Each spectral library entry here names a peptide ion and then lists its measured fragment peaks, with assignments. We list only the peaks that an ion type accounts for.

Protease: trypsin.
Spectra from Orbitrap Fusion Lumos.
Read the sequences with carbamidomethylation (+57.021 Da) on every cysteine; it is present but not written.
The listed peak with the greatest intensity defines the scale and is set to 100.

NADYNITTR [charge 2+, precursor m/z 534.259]
136.08 (int. 15) <Y immonium>
157.11 (int. 3) <y1-18>
158.09 (int. 48) <a2>
169.06 (int. 9) <b2-17>
175.12 (int. 20) <y1>
186.09 (int. 36) <b2>
276.17 (int. 7) <y2>
284.09 (int. 6) <b3-17>
301.11 (int. 11) <b3>
377.21 (int. 29) <y3>
384.20 (int. 2) <y6^2+>
393.14 (int. 3) <DYN internal>
490.30 (int. 21) <y4>
587.32 (int. 3) <y5-17>
604.34 (int. 42) <y5>
750.38 (int. 3) <y6-17>
767.40 (int. 67) <y6>
865.41 (int. 4) <y7-17>
882.43 (int. 100) <y7>
953.47 (int. 13) <y8>
Conf.: firm

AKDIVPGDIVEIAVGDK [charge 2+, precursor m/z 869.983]
129.10 (int. 26) <y1-18>
130.09 (int. 2) <y1-17>
147.11 (int. 2) <y1>
183.11 (int. 3) <b2-17>
200.14 (int. 15) <b2>
201.12 (int. 6) <DI-28 internal>
213.16 (int. 1) <IV internal>
229.12 (int. 11) <DI internal>
244.13 (int. 3) <y2-18>
270.11 (int. 13) <PGD internal>
272.12 (int. 8) <VGD internal>
297.15 (int. 7) <b3-18>
315.17 (int. 29) <b3>
319.16 (int. 10) <y3>
328.19 (int. 9) <DIV internal>
342.20 (int. 5) <IVE internal>
383.19 (int. 14) <PGDI internal>
385.21 (int. 18) <GDIV internal>
400.26 (int. 11) <a4>
411.22 (int. 3) <b4-17>
413.24 (int. 3) <VEIA internal>
418.23 (int. 7) <y4>
428.25 (int. 19) <b4>
456.28 (int. 10) <KDIV internal>
482.26 (int. 13) <PGDIV internal>
489.27 (int. 16) <y5>
499.32 (int. 19) <a5>
509.31 (int. 1) <b5-18>
510.29 (int. 1) <b5-17>
527.32 (int. 15) <b5>
602.35 (int. 13) <y6>
611.30 (int. 26) <PGDIVE internal>
713.38 (int. 1) <y7-18>
731.39 (int. 11) <y7>
830.46 (int. 5) <y8>
943.55 (int. 5) <y9>
1115.59 (int. 5) <y11>
1194.63 (int. 3) <y12-18>
1212.64 (int. 100) <y12>
1311.71 (int. 12) <y13>
1539.82 (int. 1) <y15>
1540.81 (int. 2) <y15 isotope>
Conf.: firm